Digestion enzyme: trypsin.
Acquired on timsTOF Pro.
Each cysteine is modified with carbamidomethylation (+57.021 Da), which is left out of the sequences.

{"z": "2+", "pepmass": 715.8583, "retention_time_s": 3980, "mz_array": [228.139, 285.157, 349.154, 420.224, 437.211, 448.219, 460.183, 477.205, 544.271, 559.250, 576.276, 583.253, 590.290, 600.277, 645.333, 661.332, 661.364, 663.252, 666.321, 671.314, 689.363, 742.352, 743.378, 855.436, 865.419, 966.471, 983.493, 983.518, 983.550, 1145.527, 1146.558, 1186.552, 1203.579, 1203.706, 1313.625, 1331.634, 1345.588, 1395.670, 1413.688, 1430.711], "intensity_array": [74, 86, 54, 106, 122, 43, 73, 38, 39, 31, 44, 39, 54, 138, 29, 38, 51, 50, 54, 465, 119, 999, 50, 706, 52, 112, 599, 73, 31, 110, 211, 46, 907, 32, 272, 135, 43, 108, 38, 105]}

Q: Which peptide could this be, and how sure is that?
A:
* VQGYQIAAYFDR, probability 99%

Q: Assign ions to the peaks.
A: 285.157: b3+, 420.224: a4+, 437.211: y3+, 448.219: b4+, 477.205: QGYQ internal, 559.250: b5-NH3+, 576.276: b5+, 583.253: y4-NH3+, 600.277: y4+, 661.364: a6+, 666.321: y11++, 671.314: y5+, 689.363: b6+, 742.352: y6+, 743.378: b7-NH3+, 855.436: y7+, 966.471: y8-NH3+, 983.493: y8+, 1146.558: y9+, 1186.552: y10-NH3+, 1203.579: y10+, 1313.625: y11-H2O+, 1331.634: y11+, 1430.711: prec+

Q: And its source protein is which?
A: Vitellogenin-2-like (LOC116055329, A0A8D0ADA5, Sander lucioperca), residues 1255 to 1266; number of other genes with the same peptide: 6.